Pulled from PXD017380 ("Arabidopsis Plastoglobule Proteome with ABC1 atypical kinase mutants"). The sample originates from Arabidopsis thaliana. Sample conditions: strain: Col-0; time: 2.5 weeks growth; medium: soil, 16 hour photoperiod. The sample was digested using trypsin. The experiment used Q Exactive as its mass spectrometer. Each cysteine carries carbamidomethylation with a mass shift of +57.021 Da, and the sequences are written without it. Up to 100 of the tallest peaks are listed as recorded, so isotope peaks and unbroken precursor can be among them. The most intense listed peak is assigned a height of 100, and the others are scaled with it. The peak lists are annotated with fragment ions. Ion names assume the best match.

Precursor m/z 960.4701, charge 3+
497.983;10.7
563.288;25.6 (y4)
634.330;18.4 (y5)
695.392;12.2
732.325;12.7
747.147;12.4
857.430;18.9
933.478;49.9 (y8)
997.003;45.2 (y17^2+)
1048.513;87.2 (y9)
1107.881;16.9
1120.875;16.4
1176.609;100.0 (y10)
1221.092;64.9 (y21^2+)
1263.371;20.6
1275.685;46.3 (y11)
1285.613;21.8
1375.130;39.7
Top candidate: YFKGEDFPTENYIVKDGELAPQYR - probable, 90%
Mods: none
Precursor mass error: +2.5 ppm
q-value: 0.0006
Observed mass: 2878.388 Da
Order taken from the database: Y1-K3, G4-F7, P8-I13, G17-L19, P21-R24